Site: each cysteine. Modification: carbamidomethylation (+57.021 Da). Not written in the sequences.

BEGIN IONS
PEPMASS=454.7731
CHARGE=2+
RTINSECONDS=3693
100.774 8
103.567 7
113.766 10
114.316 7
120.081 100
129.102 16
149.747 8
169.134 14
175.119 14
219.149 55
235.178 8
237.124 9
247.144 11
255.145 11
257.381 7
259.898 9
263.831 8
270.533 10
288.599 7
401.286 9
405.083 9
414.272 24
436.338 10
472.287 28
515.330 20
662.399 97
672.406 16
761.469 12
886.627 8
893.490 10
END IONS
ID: FVFNLLR, weak, 50%; or FVFNLIR, weak, 50%
I/L variants: identical fragment masses.
Interpreted peaks for the leading candidate:
  175.119 y1
  401.286 y3
  515.330 y4
  662.399 y5
  761.469 y6
  247.144 b2
  219.149 a2
  120.081 F immonium

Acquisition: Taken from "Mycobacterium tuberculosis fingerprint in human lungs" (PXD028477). Species in the dataset: Homo sapiens and Mycobacterium tuberculosis H37Rv. The sample: material: exhaled breath condensate; extract: total protein, trypsin digest. Protein digestion was performed with trypsin. For these measurements the instrument was Q Exactive HF-X.